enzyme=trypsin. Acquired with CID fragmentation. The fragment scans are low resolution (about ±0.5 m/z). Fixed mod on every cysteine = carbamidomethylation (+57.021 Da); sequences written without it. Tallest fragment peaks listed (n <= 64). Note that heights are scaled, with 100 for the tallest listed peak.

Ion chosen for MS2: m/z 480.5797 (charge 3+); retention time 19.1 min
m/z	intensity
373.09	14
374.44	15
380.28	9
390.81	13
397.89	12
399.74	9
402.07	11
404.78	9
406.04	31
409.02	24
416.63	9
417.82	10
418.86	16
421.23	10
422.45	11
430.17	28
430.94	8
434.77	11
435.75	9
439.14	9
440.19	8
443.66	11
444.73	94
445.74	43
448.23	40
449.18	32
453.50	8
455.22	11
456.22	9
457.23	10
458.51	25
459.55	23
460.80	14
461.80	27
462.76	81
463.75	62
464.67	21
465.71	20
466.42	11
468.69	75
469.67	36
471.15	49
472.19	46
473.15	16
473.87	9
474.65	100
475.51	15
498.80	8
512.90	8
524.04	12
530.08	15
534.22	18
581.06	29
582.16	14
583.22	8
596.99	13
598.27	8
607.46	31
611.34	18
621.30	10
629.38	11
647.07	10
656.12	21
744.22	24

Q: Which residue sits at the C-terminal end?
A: R = arginine.

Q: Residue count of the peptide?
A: Number of residues: 12.

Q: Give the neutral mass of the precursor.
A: M = (m/z − 1.00728) × 3 = 1438.717 Da.

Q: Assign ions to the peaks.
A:
y5 629.38
y7(2+) +VD 422.45
b7(2+) 406.04
b3 or y6(2+) 373.09
precursor-H2O(3+) 474.65

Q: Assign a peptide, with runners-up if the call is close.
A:
1. KEDSHVDVQVQR: 0.95

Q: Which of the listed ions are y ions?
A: y5 and y7.

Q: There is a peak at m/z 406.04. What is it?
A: The peak at m/z 406.04 belongs to b7(2+), i.e. the first 7 residues (KEDSHVD), charge 2+.

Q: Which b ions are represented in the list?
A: b7.

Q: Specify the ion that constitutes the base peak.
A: You are looking at precursor-H2O(3+) at m/z 474.65, which corresponds to the whole peptide after loss of water.